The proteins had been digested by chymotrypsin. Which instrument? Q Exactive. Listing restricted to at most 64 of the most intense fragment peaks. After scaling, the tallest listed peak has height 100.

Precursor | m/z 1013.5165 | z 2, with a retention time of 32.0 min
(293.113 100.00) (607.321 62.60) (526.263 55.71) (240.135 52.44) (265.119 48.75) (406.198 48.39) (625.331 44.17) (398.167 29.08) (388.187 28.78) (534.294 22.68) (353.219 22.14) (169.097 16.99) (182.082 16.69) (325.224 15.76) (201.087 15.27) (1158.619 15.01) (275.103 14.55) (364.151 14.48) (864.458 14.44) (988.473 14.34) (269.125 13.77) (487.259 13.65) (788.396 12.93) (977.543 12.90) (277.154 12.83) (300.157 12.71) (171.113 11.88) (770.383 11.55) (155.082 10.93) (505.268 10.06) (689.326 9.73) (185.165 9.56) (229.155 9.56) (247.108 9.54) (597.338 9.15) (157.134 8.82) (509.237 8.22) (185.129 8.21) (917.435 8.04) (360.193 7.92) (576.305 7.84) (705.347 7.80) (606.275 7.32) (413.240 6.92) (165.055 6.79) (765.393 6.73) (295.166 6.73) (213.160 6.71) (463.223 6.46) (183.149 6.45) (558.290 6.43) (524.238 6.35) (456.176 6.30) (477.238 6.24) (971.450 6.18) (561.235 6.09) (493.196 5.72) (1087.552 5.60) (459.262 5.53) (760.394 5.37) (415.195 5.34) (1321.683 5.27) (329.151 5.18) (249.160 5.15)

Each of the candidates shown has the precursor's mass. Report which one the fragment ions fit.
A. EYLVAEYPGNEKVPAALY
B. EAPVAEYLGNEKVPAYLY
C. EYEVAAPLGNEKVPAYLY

A; EYLVAEYPGNEKVPAALY.

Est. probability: 99%
Matched peaks: {"y1": 182.08, "int. PAA": 240.14, "a2": 265.12, "int. PGN": 269.13, "b2-H2O": 275.10, "y2-H2O": 277.15, "b2": 293.11, "y2": 295.17, "int. VAE": 300.16, "int. KVP": 325.22, "int. PAAL": 353.22, "int. AEY": 364.15, "b3-H2O": 388.19, "int. PGNE": 398.17, "b3": 406.20, "int. LVAE": 413.24, "int. VAEY": 463.22, "b4-H2O": 487.26, "b4": 505.27, "int. PGNEK": 526.26, "y5": 534.29, "b5-H2O": 558.29, "b5": 576.31, "int. PGNEKV": 625.33, "b6": 705.35, "y11": 1158.62, "y12": 1321.68}